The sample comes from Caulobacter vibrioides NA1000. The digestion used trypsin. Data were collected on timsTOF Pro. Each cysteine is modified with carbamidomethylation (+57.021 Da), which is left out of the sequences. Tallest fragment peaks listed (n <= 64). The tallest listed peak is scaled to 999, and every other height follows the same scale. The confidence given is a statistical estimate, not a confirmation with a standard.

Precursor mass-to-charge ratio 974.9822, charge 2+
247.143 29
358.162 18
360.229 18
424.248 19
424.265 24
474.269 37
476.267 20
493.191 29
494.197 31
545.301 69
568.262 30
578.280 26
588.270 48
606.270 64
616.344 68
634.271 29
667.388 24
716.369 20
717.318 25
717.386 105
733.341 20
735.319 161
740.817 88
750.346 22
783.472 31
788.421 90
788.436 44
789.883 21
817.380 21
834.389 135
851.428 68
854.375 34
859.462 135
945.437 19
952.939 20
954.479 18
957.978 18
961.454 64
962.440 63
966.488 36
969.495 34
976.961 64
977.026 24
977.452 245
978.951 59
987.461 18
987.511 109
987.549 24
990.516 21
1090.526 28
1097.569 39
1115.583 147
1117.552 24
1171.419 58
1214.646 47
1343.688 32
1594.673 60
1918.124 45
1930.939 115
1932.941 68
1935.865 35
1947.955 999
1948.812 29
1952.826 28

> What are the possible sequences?
TFEDLEVQQAATAADLAR
Estimated probability: 99%

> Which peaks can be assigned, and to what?
735.319 is b6; 1115.583 is y11; 859.462 is y9; 834.389 is b7; 987.511 is y10; 717.386 is y7; 788.421 is y8; 545.301 is y5; 616.344 is y6; 606.270 is b5; 962.440 is b8; 588.270 is b5-H2O; 1214.646 is y12; 1097.569 is y11-H2O; 474.269 is y4; 966.488 is prec-NH3²⁺; 969.495 is y10-H2O; 1343.688 is y13; 493.191 is b4; 1090.526 is b9; 578.280 is a5; 717.318 is b6-H2O; 945.437 is b8-NH3; 358.162 is internal EDL

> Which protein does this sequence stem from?
Uncharacterized protein (CCNA_00636, A0A0H3C692), residues 229 to 246.